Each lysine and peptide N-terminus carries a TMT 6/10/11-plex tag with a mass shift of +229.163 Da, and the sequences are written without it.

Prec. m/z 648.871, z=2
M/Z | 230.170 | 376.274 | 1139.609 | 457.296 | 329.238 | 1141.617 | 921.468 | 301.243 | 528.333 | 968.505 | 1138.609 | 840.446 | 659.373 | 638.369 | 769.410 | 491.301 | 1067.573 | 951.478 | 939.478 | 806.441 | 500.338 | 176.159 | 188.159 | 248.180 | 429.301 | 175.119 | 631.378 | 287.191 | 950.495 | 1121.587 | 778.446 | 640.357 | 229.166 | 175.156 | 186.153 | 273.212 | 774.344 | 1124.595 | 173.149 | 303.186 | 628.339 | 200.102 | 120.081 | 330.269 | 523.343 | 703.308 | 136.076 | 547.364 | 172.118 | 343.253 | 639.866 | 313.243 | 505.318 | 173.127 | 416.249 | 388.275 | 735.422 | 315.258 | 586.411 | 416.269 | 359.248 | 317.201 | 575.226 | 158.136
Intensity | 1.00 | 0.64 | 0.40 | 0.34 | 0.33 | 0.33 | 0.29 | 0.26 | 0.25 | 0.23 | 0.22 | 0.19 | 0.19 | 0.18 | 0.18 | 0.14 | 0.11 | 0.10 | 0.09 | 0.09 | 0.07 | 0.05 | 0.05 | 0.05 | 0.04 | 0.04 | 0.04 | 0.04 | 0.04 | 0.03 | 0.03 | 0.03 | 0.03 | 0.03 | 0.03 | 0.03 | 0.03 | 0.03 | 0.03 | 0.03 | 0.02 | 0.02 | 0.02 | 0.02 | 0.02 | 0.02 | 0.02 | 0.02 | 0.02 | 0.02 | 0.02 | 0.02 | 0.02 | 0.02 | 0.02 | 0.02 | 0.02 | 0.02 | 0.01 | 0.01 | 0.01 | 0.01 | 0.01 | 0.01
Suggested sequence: VQAMFDK - 0.99
Molecular formula: C53[13C]8H99N11[15N]2O15S
Explained intensity: 71%
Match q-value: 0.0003
Residues whose order the peaks leave open: none
Fragment assignments: [(376.274, "y1"), (491.301, "y2"), (638.369, "y3"), (769.410, "y4"), (840.446, "y5"), (968.505, "y6"), (329.238, "b1"), (457.296, "b2"), (528.333, "b3"), (659.373, "b4"), (806.441, "b5"), (921.468, "b6"), (359.248, "y1-NH3"), (950.495, "y6-H2O"), (951.478, "y6-NH3"), (301.243, "a1"), (429.301, "a2"), (500.338, "a3"), (631.378, "a4"), (778.446, "a5"), (639.866, "precursor-H2O 2+"), (640.357, "precursor-NH3 2+"), (200.102, "internal-QA"), (120.081, "immonium F"), (230.170, "tag ion")]

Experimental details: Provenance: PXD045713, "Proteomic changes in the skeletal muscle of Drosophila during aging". The sample derives from Drosophila melanogaster. Protease for the digest: trypsin. Spectra from Orbitrap Fusion, fragmentation method HCD.